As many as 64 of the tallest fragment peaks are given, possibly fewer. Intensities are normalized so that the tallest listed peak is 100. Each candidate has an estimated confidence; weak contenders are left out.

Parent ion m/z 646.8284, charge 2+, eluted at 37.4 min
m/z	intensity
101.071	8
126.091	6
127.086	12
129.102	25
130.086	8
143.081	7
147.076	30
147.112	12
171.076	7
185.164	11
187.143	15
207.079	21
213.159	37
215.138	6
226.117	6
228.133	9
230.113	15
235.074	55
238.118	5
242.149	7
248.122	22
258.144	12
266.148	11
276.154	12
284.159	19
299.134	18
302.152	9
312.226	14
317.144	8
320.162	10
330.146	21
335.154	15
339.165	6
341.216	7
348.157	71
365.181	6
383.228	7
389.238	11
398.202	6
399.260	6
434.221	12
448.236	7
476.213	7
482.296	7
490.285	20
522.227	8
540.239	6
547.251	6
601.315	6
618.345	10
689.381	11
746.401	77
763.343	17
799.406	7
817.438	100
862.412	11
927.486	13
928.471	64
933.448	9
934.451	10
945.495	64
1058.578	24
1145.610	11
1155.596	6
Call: M(+15.99)SIQAGAQTLEK
Assignment confidence: 0.99
Modifications: oxidation on M1
Elemental formula: C53H93N15O20S
Intensity explained: 68%
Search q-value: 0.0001
Protein match: Alanine dehydrogenase (VC_1905, Q9KQU3)
Measured neutral mass: 1291.642 Da
Stretches of unproven order: none
Annotation: 101.071 (Imm-Q) | 129.102 (y1-H2O) | 130.086 (y1-NH3) | 147.112 (y1) | 171.076 (b2-CH4SO) | 187.143 (internal-TL-CO) | 207.079 (a2) | 215.138 (internal-TL) | 230.113 (internal-QT) | 235.074 (b2) | 242.149 (internal-IQ) | 258.144 (y2-H2O) | 276.154 (y2) | 284.159 (b3-CH4SO) | 320.162 (a3) | 330.146 (b3-H2O) | 348.157 (b3) | 389.238 (y3) | 476.213 (b4) | 490.285 (y4) | 547.251 (b5) | 601.315 (y5-NH3) | 618.345 (y5) | 689.381 (y6) | 746.401 (y7) | 817.438 (y8) | 927.486 (y9-H2O) | 928.471 (y9-NH3) | 945.495 (y9) | 1058.578 (y10) | 1145.610 (y11)

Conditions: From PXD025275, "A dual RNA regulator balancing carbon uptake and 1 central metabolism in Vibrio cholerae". Sampled organism(s): Vibrio cholerae O1 biovar El Tor str. N16961. Sample details: material: cell lysate immunoprecipitate; genotype: wild type with SPA-tagged vcdP over-expression plasmid; treatment: anti-FLAG pull-down; medium: LB; time: mid-log phase. Proteolysis: trypsin. Instrument used: Q Exactive Plus. Fragmentation used: HCD.